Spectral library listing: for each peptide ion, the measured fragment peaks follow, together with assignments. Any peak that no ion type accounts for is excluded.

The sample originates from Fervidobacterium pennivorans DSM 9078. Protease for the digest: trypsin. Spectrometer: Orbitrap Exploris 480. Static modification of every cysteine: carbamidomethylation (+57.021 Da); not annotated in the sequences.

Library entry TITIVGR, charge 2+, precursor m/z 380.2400
<pre>
187.144 (1000) a2+
545.341 (607) y5+
215.140 (151) b2+
444.293 (110) y4+
331.207 (78) y3+
175.120 (58) y1+
</pre>
ID confidence: firm